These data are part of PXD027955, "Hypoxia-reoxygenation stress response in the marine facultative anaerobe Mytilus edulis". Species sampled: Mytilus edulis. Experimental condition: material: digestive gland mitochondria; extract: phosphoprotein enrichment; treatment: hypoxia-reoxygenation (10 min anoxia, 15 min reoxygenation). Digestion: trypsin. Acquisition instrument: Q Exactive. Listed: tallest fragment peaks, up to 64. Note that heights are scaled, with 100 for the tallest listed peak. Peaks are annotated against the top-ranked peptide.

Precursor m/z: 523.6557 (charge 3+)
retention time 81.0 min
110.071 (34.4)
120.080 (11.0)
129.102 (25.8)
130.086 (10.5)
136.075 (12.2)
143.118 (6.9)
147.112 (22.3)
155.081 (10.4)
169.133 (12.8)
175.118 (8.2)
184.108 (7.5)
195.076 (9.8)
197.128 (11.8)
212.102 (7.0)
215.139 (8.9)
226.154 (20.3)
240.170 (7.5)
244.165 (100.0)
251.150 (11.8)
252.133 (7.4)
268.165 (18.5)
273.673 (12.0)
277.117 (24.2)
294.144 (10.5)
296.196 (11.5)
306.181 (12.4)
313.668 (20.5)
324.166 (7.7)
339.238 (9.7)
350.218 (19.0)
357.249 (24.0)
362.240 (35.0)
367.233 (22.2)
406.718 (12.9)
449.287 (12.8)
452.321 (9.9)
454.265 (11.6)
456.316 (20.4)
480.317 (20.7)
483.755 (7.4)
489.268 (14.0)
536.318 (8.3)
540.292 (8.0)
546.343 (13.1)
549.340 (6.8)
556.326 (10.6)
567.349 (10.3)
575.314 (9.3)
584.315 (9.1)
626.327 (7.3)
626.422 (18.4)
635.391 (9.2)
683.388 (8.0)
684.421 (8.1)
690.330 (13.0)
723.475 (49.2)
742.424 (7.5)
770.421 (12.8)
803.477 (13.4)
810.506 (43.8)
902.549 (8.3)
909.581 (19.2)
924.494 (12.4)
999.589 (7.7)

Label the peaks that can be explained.
- 147.112: y1 +K
- 244.165: y2 +P
- 357.249: y3 +L
- 456.316: y4 +V
- 626.422: y6 +GI
- 723.475: y7 +P
- 362.240: y7++
- 810.506: y8 +S
- 909.581: y9 +V
- 212.102: b2 +NP
- 129.102: y1-H2O
- 130.086: y1-NH3
- 226.154: y2-H2O
- 339.238: y3-H2O
- 195.076: b2-NH3
- 294.144: b3-NH3
- 742.424: b7-NH3
- 184.108: a2
- 155.081: int. PG
- 169.133: int. PV-CO
- 197.128: int. PV
- 251.150: int. IH
- 268.165: int. PGI
- 296.196: int. PVV
- 324.166: int. HVS
- 350.218: int. VIH
- 367.233: int. PGIV
- 449.287: int. VVIH
- 480.317: int. PGIVL
- 110.071: imm H

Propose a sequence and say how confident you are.
NPVVIHVSPGIVLPK - 0.99

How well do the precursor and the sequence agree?
The calculated value is m/z 523.6556, and the resulting error is +0.2 ppm.

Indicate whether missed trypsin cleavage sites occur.
Count: 0.

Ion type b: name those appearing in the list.
b2.